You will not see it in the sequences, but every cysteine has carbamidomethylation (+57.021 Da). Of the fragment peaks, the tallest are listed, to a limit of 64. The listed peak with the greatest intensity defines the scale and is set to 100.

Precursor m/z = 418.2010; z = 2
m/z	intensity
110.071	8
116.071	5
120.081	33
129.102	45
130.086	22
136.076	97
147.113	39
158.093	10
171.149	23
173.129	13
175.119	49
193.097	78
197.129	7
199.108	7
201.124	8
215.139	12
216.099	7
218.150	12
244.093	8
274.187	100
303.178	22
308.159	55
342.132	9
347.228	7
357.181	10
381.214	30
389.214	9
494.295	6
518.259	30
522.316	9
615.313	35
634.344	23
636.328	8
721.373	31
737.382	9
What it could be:
#1 GYPEDVR | 99%
Modified residues: none
Chemical formula: C36H54N10O13
Calculated monoisotopic mass: 834.3872 Da
Bonds covered: 5 of 6
Protein match: Signal peptidase complex subunit 2 (LOC101263503, A0A494G8L7)
Residues: 40-46
Organism: Solanum lycopersicum
Peak identities:
| m/z | ion |
|---|---|
| 175.119 | y1 |
| 274.187 | y2 |
| 389.214 | y3 |
| 518.259 | y4 |
| 615.313 | y5 |
| 308.159 | y5²⁺ |
| 158.093 | y1-NH3 |
| 193.097 | a2 |
| 342.132 | int. PED |
| 136.076 | Imm-Y |

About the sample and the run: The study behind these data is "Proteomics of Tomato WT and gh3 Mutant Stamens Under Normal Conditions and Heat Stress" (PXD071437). Taxonomy: Solanum lycopersicum. Stamens ground, lysed in SDT buffer, FASP tryptic digestion, nano-UPLC coupled to Q Exactive Plus orbitrap mass spectrometer. Conditions of this sample: strain: Micro-Tom; material: stamens from 10 mm floral buds. enzyme=trypsin.